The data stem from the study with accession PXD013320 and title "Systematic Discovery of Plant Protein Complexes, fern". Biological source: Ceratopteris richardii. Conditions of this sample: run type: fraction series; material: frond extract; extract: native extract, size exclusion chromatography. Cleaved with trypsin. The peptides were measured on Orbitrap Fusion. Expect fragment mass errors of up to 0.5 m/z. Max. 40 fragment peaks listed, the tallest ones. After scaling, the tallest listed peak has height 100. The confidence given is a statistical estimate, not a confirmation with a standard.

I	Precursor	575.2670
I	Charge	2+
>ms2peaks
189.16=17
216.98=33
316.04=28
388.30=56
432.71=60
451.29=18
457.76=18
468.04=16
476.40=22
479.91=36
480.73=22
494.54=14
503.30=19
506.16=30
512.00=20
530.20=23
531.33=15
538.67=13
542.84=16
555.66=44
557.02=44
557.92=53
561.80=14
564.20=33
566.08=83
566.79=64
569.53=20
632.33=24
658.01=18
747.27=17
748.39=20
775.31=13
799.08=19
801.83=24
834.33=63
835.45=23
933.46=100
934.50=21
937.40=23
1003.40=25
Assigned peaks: 503.30 (y4) | 632.33 (y5 +E) | 747.27 (y6 +D) | 834.33 (y7 +S) | 933.46 (y8 +V) | 216.98 (b2 +SE) | 316.04 (b3 +V) | 775.31 (b7) | 1003.40 (b9 +EV) | 189.16 (a2) | 566.08 (precursor-H2O^2) | 835.45 (y7 13C) | 934.50 (y8 13C)
Suggested sequence: SEVSDEQEVK [confident]
Modified residues: none; Bonds covered: 7 of 9; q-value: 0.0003; Source protein: Choline transporter-like protein (KP509_09G047300, A0A8T2U4G2); Location: 26-35; Organism: Ceratopteris richardii; Measured neutral mass: 1148.519 Da; Order not fixed by the main ion series: S1-E2, E8-V9